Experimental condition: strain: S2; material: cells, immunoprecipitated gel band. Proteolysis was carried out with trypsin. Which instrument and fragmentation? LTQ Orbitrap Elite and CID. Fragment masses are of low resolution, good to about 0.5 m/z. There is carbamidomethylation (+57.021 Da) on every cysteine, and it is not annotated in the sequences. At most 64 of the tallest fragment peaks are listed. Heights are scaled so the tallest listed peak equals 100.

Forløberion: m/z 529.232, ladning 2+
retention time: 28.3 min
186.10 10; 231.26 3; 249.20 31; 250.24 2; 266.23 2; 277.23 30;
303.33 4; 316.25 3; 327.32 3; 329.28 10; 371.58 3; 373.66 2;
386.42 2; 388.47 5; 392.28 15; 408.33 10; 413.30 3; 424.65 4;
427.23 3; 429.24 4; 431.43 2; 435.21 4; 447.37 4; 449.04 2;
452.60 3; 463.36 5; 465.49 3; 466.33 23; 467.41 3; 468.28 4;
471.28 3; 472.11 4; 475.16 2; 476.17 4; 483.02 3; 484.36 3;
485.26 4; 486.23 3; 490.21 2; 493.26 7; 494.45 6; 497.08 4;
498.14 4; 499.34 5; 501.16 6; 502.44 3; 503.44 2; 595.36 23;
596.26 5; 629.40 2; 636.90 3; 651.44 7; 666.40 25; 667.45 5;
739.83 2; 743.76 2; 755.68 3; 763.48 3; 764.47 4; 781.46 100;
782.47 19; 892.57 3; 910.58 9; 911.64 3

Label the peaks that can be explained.
303.33 y2+ | 466.33 y3+ | 595.36 y4+ | 666.40 y5+ | 781.46 y6+ | 910.58 y7+ | 277.23 b2+ | 392.28 b3+ | 463.36 b4+ | 763.48 y6-H2O+ | 764.47 y6-NH3+ | 892.57 y7-H2O+ | 249.20 a2+ | 467.41 y3+ isotope | 596.26 y4+ isotope | 667.45 y5+ isotope | 782.47 y6+ isotope | 911.64 y7+ isotope

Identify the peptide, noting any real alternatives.
FEDAEYQR (secure)

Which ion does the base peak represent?
The identity of the m/z 781.46 peak is y6+: the last 6 residues (DAEYQR), charge 1+.

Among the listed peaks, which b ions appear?
b2, b3 and b4.